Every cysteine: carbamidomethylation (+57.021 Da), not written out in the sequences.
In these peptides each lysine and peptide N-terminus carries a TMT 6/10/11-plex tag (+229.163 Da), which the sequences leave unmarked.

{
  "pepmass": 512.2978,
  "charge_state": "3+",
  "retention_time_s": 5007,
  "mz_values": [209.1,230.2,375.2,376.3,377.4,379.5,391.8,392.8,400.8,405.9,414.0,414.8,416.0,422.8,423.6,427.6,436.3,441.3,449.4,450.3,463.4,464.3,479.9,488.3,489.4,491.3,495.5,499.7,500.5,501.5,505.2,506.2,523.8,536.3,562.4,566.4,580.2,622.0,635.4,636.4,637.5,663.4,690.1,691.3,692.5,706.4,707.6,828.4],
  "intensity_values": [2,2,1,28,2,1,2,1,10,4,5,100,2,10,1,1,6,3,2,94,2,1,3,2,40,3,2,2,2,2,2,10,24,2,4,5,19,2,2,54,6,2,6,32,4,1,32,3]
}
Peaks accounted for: [(376.3, "y1+"), (489.4, "y2+"), (636.4, "y3+"), (707.6, "y4+"), (422.8, "y5++"), (491.3, "b2+"), (562.4, "b3+"), (691.3, "b4+"), (828.4, "b5+"), (414.8, "b5++"), (450.3, "b6++"), (523.8, "b7++"), (405.9, "b5-H2O++"), (441.3, "b6-H2O++"), (463.4, "a2+"), (580.2, "y8++ or b8++"), (506.2, "parent-H2O+++"), (637.5, "y3+ iso1"), (692.5, "b4+ iso1")]
Putative peptide: FNAEHAFIK, probability 0.99
Modified residues: only the fixed ones
Monoisotopic mass: 1533.8709 Da
Mass error: +0.4 ppm
Intensity explained: 86%
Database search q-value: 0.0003
Source protein: Xanthine dehydrogenase (PAPYR_3035, A0ABQ8USU5)
Protein's organism: Paratrimastix pyriformis
Precursor neutral mass: 1533.872 Da

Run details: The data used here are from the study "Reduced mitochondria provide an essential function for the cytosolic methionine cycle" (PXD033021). The biological source of the sample is Paratrimastix pyriformis. Experimental condition: material: cells; tmt channels: differential centrifugation subcellular fractions (LOPIT). enzyme=trypsin. Setup: Orbitrap Fusion, CID. Fragment masses are of low resolution, good to about 0.5 m/z.